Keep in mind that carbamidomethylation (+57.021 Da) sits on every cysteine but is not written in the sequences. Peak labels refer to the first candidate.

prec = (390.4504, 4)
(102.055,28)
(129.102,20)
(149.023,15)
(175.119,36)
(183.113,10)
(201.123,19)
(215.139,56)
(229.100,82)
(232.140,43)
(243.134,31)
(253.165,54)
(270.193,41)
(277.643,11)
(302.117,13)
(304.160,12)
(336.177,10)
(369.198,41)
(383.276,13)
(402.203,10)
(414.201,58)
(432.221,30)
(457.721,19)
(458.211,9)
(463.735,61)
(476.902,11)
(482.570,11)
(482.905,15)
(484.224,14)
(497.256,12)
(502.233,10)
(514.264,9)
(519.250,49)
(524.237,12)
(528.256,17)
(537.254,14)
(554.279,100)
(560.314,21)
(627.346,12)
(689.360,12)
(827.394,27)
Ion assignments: imm(E) = 102.055, y1 = 175.119, b2-NH3 = 253.165, b2 = 270.193, y2 = 304.160, y5-H2O^2 = 336.177, b3 = 383.276, y6^2 = 402.203, y3 = 432.221, y7-H2O^2 = 457.721, y7-NH3^2 = 458.211, y11^3 = 482.570, y11^3 isotope = 482.905, internal RLED = 514.264, y8^2 = 524.237, y4 = 560.314, b5 = 627.346, y5 = 689.360
Call: LRLEDENEKQER (high, 99%)
PTMs: none | Calculated monoisotopic mass: 1557.7747 Da | Intensity explained: 33% | Backbone bonds with an ion: 11 of 11 | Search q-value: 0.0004

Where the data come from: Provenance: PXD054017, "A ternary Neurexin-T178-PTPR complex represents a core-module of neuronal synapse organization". The study's record names Mus musculus and Rattus norvegicus. Protease: trypsin.